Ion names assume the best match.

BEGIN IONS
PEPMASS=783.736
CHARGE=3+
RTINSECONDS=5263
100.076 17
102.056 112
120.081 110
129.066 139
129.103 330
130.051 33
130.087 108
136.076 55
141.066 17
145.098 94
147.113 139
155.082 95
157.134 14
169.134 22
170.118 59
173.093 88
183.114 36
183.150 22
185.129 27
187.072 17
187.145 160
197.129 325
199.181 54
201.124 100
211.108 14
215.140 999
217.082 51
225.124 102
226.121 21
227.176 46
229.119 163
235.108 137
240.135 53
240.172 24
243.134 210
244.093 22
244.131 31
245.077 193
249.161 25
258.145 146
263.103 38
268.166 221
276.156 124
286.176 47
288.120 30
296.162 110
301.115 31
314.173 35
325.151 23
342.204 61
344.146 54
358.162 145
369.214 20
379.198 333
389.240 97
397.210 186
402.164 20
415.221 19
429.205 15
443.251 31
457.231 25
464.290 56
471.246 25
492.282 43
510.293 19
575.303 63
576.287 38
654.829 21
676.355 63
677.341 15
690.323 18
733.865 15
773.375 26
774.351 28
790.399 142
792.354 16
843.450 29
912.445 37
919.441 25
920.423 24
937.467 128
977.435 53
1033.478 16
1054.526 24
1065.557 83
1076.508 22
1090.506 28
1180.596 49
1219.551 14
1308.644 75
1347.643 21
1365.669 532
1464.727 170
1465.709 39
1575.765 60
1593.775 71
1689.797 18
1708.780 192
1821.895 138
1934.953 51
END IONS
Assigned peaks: 147.11 [y1 +K], 276.16 [y2 +E], 389.24 [y3 +I], 575.30 [y5 +GE], 676.36 [y6 +T], 790.40 [y7 +N], 937.47 [y8 +F], 1065.56 [y9 +K], 1180.60 [y10 +D], 1308.64 [y12 +GA], 654.83 [y12²⁺], 1365.67 [y13 +G], 1464.73 [y14 +V], 1593.78 [y15 +E], 1708.78 [y16 +D], 1821.90 [y17 +L], 1934.95 [y18 +L], 243.13 [b2 +EI], 314.17 [b3 +A], 415.22 [b4 +T], 129.10 [y1-H2O], 130.09 [y1-NH3], 258.15 [y2-H2O], 773.38 [y7-NH3], 919.44 [y8-H2O], 920.42 [y8-NH3], 1347.64 [y13-H2O], 1575.77 [y15-H2O], 225.12 [b2-H2O], 296.16 [b3-H2O], 397.21 [b4-H2O], 510.29 [b5-H2O], 102.06 [a1], 215.14 [a2], 286.18 [a3], 129.07 [int GA], 145.10 [int AT-CO], 155.08 [int AT-H2O], 157.13 [int IA-CO], 173.09 [int AT], 185.13 [int IA], 187.07 [int AD], 199.18 [int LL-CO], 201.12 [int LD-CO], 217.08 [int DE-CO], 227.18 [int LL], 229.12 [int LD], 244.09 [int GAD], 244.13 [int DK], 245.08 [int DE], 288.12 [int TGE], 301.12 [int GGAD], 342.20 [int LLD], 344.15 [int DEV], 358.16 [int LDE], 402.16 [int NTGE], 443.25 [int TLLD], 457.23 [int LDEV], 471.25 [int LLDE], 120.08 [imm. F]
Proposed sequence: EIATLLDEVGGADKFNTGEIEK, high
Modified residues: none | Elemental formula: C102H165N25O38 | Matched intensity: 75% | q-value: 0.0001 | Source protein: Cytoplasmic filament protein A (HMPREF9195_01618, A0AA87TEN0) | Observed mass: 2348.186 Da

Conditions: Sample details: organism: Treponema sp. T19; material: cell pellet. Digestion was done with trypsin. The peptides were measured on Q Exactive.